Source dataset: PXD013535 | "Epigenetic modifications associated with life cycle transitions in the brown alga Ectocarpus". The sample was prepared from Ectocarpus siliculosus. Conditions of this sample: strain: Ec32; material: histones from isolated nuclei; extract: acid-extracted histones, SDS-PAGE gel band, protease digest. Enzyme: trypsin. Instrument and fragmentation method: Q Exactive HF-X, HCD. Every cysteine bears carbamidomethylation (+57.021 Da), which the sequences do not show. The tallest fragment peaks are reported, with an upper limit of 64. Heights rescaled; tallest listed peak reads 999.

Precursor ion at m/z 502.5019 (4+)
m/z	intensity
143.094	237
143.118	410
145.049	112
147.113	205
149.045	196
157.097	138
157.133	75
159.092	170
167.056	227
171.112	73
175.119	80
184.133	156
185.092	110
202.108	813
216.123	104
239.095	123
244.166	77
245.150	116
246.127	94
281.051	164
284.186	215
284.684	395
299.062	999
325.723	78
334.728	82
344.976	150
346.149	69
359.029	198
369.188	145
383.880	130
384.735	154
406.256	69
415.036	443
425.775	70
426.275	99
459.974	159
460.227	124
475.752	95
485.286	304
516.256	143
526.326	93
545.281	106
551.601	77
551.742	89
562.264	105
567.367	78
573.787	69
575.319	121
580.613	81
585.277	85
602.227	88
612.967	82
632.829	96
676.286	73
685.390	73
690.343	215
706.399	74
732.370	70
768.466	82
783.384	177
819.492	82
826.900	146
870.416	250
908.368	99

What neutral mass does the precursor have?
2005.978 Da, which is the difference m/z − 1.00728 multiplied by 4.

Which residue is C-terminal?
Lysine, K.

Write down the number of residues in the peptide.
It contains 17 residues.

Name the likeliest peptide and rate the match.
GLPSSWDDAKLREEFEK
Match confidence: 99%

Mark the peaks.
[(143.118, "a2"), (147.113, "y1"), (159.092, "imm W"), (171.112, "b2"), (383.880, "y9^3"), (459.974, "y15^4"), (460.227, "y15^4 13C"), (475.752, "y7^2"), (551.601, "y13^3"), (562.264, "REEF internal"), (575.319, "y9^2"), (580.613, "y14^3"), (612.967, "y15^3"), (632.829, "y10^2"), (690.343, "y11^2"), (783.384, "y12^2"), (826.900, "y13^2"), (870.416, "y14^2")]